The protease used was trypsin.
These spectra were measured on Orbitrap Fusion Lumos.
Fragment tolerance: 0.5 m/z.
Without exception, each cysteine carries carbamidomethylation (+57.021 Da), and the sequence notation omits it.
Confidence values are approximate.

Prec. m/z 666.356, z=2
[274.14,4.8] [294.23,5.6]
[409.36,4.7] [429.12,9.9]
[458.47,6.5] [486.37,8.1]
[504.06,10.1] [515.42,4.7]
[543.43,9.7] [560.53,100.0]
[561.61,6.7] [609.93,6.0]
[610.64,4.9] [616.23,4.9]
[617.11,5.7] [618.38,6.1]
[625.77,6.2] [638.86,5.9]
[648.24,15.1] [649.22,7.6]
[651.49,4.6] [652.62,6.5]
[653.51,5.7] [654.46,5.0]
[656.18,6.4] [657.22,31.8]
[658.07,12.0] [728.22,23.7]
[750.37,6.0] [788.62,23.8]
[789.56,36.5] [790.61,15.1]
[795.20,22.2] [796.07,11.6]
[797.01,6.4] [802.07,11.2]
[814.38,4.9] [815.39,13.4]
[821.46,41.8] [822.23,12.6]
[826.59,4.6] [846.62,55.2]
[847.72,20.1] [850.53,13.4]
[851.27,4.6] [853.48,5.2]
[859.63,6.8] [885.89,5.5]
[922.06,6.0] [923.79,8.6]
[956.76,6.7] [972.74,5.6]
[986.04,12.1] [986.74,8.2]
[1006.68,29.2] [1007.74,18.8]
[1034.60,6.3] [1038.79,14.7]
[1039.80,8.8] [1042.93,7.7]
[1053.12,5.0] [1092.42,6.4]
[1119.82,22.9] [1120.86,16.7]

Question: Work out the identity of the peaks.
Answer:
294.23,y2
409.36,y3
789.56,y7
846.62,y8
1006.68,y9
504.06,y9^2
1119.82,y10
560.53,y10^2
486.37,b4
543.43,b5
923.79,b9
1038.79,b10
458.47,a4
515.42,a5
657.22,precursor-18^2
790.61,y7 M+1
847.72,y8 M+1
1007.74,y9 M+1
1039.80,b10 M+1
1120.86,y10 M+1

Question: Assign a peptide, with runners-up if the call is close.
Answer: {"IVLCGPPSVDFK": 0.99}

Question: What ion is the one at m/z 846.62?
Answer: m/z 846.62 = y8; the last 8 residues (GPPSVDFK), charge 1+.

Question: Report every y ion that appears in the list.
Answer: y2, y3, y7, y8, y9 and y10.

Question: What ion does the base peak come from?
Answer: Peak at m/z 560.53, assigned y10^2: the last 10 residues (LCGPPSVDFK), charge 2+.

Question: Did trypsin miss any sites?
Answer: There are none.